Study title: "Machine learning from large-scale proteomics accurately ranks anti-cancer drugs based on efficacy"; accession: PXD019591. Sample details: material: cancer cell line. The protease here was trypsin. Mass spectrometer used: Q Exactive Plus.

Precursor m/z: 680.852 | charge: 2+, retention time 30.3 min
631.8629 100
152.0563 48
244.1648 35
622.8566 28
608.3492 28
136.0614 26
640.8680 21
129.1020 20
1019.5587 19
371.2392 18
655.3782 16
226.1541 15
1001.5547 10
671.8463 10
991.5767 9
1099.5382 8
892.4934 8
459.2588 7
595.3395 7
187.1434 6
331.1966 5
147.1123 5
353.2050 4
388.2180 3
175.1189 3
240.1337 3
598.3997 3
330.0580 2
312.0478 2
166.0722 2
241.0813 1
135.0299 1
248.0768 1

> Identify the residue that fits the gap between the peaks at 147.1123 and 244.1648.
A residue mass of 97.0528, that of proline (P), matches the observed gap of 97.0525.

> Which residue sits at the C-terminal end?
Lysine (K).

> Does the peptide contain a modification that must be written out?
Yes, it is modified: phosphorylation on S6.

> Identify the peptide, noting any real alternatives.
1. TIRPAS(+79.97)PVAGSPK, probability 0.99

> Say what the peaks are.
129.1020 y1-H2O
147.1123 y1
187.1434 a2
226.1541 y2-H2O
244.1648 y2
331.1966 y3
353.2050 b7-H3PO4++
371.2392 b3
388.2180 y4
459.2588 y5
608.3492 b6-H3PO4
631.8629 p-H3PO4++
655.3782 y7
671.8463 p-H2O++
892.4934 y10-H3PO4
1019.5587 b11-H3PO4

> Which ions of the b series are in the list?
b3.

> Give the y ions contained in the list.
y1, y2, y3, y4, y5 and y7.

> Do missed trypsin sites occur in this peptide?
Count: 0.

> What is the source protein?
Bifunctional coenzyme A synthase (COASY, Q13057), residues 173 to 185.